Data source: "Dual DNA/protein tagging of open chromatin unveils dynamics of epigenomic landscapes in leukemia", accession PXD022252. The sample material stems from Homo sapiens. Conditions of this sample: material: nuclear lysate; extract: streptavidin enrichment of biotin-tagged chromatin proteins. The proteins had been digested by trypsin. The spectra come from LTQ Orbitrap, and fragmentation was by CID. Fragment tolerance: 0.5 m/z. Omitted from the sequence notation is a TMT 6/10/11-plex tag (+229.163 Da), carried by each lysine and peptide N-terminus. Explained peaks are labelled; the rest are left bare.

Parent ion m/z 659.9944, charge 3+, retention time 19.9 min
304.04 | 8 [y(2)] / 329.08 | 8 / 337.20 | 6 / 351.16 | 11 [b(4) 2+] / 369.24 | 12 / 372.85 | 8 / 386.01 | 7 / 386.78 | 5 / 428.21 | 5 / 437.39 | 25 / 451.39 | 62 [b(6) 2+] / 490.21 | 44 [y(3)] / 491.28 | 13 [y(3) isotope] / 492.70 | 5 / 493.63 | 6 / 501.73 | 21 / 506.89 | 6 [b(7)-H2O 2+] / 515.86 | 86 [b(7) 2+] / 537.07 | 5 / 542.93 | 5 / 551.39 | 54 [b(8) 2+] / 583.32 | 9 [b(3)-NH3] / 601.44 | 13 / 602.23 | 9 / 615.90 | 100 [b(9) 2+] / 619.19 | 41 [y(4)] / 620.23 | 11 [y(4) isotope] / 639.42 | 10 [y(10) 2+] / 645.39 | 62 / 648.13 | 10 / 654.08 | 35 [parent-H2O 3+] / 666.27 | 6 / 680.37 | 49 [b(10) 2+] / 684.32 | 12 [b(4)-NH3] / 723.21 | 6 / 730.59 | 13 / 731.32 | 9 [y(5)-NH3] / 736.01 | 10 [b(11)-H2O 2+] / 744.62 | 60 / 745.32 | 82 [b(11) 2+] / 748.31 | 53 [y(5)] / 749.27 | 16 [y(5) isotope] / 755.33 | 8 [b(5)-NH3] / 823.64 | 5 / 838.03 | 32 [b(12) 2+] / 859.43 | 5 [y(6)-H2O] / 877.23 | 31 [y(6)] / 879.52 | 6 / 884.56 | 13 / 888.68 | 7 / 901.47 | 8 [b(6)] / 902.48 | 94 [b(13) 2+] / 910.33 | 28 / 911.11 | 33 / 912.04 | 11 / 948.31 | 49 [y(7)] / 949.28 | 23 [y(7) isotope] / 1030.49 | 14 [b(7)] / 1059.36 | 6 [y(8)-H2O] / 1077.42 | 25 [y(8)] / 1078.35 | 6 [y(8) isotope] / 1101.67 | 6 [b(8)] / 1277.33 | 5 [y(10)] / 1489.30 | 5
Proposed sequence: RTLTAEEAEEEWER 99%
Modified residues: only the fixed ones | Elemental formula: C81[13C]4H133N22[15N]O31 | Monoisotopic mass: 1976.9642 Da | Error: -1.4 ppm | Matched intensity: 72% | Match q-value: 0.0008 | From protein: General transcription factor IIF subunit 1 (GTF2F1, P35269) | Location: 153-166 | Precursor neutral mass: 1976.961 Da